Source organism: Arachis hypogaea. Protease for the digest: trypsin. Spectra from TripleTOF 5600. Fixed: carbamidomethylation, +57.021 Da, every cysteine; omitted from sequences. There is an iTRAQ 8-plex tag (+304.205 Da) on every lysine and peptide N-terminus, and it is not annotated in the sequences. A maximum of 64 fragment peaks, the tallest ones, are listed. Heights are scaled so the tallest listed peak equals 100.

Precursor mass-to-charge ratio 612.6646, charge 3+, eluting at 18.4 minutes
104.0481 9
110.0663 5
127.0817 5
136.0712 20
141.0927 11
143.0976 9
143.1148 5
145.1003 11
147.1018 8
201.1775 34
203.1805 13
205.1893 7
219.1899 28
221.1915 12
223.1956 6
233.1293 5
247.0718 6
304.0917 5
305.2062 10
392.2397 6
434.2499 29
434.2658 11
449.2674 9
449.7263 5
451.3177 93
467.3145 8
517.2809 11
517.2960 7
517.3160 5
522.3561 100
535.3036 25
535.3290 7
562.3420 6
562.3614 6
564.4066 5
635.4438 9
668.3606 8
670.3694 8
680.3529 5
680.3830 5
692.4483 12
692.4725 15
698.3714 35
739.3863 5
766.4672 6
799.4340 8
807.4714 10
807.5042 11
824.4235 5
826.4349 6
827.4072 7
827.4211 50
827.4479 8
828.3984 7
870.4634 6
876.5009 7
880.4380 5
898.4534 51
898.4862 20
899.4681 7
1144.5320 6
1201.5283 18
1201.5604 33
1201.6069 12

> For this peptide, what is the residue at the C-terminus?
Lysine, i.e. K.

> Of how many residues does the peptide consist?
Residue count: 11.

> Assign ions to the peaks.
- 434.2499: b1+
- 451.3177: y1+
- 517.2960: b2-H2O+
- 522.3561: y2+
- 535.3036: b2+
- 635.4438: y3+
- 670.3694: a3+
- 680.3529: b3-H2O+
- 692.4725: y4+
- 698.3714: b3+
- 827.4072: b4+
- 880.4380: b5-H2O+
- 898.4534: b5+
- 1144.5320: b7+
- 1201.5283: b8+

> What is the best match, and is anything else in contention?
ETYEAMDGLAK (0.99)

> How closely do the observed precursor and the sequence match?
theoretical_mz=612.6605; error=+6.7 ppm.